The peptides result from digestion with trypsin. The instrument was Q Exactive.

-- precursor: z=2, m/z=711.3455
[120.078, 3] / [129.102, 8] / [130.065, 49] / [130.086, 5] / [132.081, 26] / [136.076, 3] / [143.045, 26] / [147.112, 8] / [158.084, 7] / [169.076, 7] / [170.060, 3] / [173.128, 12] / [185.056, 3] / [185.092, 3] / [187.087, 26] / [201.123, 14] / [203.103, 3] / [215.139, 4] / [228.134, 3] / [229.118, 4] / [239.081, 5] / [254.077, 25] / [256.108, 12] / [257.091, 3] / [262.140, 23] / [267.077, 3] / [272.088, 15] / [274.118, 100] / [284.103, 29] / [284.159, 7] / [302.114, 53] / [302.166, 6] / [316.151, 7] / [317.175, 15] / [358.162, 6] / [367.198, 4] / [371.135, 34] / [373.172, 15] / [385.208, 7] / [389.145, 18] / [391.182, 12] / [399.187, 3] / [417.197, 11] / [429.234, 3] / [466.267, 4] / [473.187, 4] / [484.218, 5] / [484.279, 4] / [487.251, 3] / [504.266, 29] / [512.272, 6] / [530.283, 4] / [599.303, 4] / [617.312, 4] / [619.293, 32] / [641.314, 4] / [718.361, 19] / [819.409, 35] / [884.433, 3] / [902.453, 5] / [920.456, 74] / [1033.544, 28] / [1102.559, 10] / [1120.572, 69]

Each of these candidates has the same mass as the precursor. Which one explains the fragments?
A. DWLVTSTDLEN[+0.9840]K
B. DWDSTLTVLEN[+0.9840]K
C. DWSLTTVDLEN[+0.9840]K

C - DWSLTTVDLEN[+0.9840]K.

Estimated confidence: 99%
Fragment annotation: 274.118 (a(2)), 920.456 (y(8)), 1120.572 (y(10)), 302.114 (b(2)), 819.409 (y(7)), 371.135 (b(3)-H2O), 619.293 (y(5)), 284.103 (b(2)-H2O), 504.266 (y(4)), 1033.544 (y(9)), 262.140 (y(2)), 718.361 (y(6)), 389.145 (b(3)), 373.172 (y(3)-H2O), 201.123 (internal-SL), 391.182 (y(3)), 173.128 (internal-SL-CO), 417.197 (internal-TTVD), 1102.559 (y(10)-H2O), 129.102 (y(1)-H2O), 147.112 (y(1)), 316.151 (internal-TVD), 358.162 (internal-DLE), 484.218 (b(4)-H2O), 130.086 (y(1)-NH3), 902.453 (y(8)-H2O), 229.118 (internal-DL), 473.187 (internal-DLEN[+0.9840]), 215.139 (internal-LT), 185.092 (internal-TT-H2O), 203.103 (internal-TT), 429.234 (internal-TVDL)